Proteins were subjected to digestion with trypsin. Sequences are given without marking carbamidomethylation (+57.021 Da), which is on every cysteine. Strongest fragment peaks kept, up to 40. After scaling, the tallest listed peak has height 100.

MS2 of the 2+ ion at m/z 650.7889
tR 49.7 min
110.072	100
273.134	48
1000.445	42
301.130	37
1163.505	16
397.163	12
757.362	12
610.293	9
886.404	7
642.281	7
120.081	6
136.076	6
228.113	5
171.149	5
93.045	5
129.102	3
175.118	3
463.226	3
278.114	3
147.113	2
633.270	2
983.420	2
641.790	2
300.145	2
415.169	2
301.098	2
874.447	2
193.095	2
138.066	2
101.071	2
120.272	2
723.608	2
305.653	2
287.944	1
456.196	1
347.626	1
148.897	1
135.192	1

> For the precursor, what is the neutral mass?
Subtract 1.00728 from the m/z and multiply the result by 2: 1299.563 Da.

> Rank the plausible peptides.
HYNEFFSNSR
Conf.: 0.99

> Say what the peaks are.
imm H 110.07 | a2 273.13 | y8 1000.45 | b2 301.13 | y9 1163.51 | b3-H2O 397.16 | y6 757.36 | y5 610.29 | y7 886.40 | precursor-NH3++ 642.28 | imm F 120.08 | imm Y 136.08 | y1 175.12 | y4 463.23 | internal YN 278.11 | y8-NH3 983.42 | precursor-H2O++ 641.79 | b3 415.17 | y5++ 305.65

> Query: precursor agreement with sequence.
The theoretical m/z is 650.7889, which gives an error of 0.0 ppm.

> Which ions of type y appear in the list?
y1, y4, y5, y6, y7, y8 and y9.

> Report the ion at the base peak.
Ion: imm H. m/z: 110.072. Corresponds to the immonium ion of histidine.